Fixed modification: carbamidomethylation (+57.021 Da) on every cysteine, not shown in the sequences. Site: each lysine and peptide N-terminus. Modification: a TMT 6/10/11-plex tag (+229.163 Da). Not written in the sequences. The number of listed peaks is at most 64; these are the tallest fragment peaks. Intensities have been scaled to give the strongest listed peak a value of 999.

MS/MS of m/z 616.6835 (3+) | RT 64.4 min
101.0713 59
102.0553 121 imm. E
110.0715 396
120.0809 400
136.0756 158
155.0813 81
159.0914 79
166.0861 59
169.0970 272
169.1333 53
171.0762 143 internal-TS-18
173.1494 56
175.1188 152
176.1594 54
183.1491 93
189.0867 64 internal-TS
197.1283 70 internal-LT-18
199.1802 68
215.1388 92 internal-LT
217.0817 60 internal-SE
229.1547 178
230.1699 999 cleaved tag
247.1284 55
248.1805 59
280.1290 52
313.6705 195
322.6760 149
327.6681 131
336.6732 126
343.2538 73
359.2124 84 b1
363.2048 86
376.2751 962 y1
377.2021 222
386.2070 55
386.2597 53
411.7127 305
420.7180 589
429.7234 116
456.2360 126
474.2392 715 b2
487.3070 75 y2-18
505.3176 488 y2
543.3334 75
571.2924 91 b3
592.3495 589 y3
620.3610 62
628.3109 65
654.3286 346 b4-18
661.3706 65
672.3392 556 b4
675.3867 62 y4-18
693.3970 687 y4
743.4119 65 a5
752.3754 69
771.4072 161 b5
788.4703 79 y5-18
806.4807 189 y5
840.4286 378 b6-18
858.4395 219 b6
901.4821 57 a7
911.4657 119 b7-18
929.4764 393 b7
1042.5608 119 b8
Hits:
  EDPTVSALLTSEK	99%
Formula: C75[13C]8H140N16[15N]2O28
Monoisotopic mass: 1847.0294 Da
Precursor mass error: -0.4 ppm
Explained intensity: 62%
Backbone bonds with an ion: 12 of 12
Taxon: Homo sapiens
Measured neutral mass: 1847.029 Da
Stretches of unproven order: none

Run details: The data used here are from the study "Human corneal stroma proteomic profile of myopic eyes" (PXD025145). The sample analysed here came from Homo sapiens. Protease used: trypsin. Acquisition details: instrument Q Exactive, fragmentation HCD.